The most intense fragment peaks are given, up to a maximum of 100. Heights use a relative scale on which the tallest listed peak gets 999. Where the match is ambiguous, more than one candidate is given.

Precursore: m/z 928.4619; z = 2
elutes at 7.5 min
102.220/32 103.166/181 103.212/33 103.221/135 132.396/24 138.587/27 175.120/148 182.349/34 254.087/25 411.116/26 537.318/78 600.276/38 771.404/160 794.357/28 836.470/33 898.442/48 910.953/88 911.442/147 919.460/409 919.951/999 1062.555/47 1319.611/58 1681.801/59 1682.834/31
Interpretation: QADREGHPEVAEAYKR
Estimated probability: 90%
Mods: none | Molecular formula: C78H122N26O27 | Protein match: Ferritin- like diiron domain protein (DEACI_0288, A0A8S0WDX7) | Position in protein: 82-97
Labelled peaks: y1 (175.120), y4 (537.318), y7 (836.470), y9 (1062.555), y13²⁺ (771.404), b5 (600.276), b7 (794.357), b12 (1319.611), b15 (1681.801), precursor-H2O²⁺ (919.460), precursor-NH3²⁺ (919.951)

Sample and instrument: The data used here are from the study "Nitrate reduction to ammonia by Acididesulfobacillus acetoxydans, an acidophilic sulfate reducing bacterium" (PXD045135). The sample was taken from Acididesulfobacillus acetoxydans. Experimental condition: strain: DSM 29876; material: cells; medium: anoxic basal medium with glycerol and yeast extract; time: mid-exponential phase; treatment: sulfate as electron acceptor (20 mM sulfate). Cleavage enzyme: trypsin. Recorded with HCD fragmentation (instrument: Orbitrap Exploris 480).